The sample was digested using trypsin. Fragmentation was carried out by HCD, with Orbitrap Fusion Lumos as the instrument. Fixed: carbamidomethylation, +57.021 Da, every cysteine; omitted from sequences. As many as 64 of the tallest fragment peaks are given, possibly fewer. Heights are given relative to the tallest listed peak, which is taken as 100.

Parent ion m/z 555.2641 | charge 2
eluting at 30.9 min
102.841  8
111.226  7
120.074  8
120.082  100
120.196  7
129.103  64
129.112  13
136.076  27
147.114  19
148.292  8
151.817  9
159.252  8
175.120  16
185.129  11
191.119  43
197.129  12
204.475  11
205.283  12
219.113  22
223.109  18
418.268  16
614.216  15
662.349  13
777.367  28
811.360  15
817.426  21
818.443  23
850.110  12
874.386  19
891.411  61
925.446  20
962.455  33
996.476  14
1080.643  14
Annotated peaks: 147.11 = y1 +K | 418.27 = y4 +GTL | 777.37 = y7 +DDE | 891.41 = y8 +N | 962.46 = y9 +A | 219.11 = b2 +FA | 129.10 = y1-H2O | 874.39 = y8-NH3 | 191.12 = a2 | 120.08 = imm(F)
Proposed peptide: FANDDEGTLK [99%]
PTMs: none; Formula: C47H72N12O19; Explained intensity: 56%; Cleavages seen: 5 of 9; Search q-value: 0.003; Residues whose order the peaks leave open: D4-E6, G7-L9